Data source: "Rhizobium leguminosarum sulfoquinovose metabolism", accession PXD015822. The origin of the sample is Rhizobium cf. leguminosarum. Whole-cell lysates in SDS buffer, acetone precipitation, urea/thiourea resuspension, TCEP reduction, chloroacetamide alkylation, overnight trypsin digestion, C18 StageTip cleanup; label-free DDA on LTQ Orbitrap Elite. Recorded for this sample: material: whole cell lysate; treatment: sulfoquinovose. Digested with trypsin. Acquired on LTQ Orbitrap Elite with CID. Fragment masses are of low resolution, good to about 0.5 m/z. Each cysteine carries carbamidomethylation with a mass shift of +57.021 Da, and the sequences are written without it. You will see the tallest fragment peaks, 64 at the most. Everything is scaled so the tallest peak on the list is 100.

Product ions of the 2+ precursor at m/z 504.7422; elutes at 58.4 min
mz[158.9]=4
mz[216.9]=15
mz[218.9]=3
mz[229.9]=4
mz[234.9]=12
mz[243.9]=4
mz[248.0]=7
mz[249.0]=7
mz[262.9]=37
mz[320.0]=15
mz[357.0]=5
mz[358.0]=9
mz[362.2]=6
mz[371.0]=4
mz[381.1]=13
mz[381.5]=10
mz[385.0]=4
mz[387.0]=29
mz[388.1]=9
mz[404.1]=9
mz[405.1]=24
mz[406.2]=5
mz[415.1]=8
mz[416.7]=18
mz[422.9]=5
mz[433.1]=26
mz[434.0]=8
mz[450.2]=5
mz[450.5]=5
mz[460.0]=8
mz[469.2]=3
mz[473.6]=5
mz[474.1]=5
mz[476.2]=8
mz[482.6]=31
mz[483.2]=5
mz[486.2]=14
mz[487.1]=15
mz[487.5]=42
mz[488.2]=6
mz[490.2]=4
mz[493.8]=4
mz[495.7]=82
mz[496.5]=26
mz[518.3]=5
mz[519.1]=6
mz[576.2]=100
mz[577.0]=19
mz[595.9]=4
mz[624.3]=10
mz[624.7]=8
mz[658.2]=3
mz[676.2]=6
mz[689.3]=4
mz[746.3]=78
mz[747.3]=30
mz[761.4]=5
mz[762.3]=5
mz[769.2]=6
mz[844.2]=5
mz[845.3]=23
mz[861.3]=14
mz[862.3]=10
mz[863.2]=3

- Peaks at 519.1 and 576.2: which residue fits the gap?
  Observed difference: 57.1. Matching residue: glycine (G). Residue mass: 57.0.

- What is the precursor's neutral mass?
  By the relation M = (m/z − 1.00728) × 2, M is 1007.470 Da.

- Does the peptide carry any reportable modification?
  No, nothing to report.

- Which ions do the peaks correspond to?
  576.2 = y5, 495.7 = prec-18^2, 746.3 = y7, 262.9 = b2, 747.3 = y7 13C, 387.0 = y3-17, 433.1 = b4, 405.1 = a4, 577.0 = y5 13C, 320.0 = b3, 861.3 = y8, 234.9 = a2, 388.1 = y3-17 13C, 404.1 = y3, 434.0 = b4 13C, 415.1 = b4-18, 676.2 = b7, 519.1 = y4, 490.2 = b5, 689.3 = y6, 658.2 = b7-18

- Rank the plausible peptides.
  FDGLGDAWK [99%]

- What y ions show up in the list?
  y3, y4, y5, y6, y7 and y8.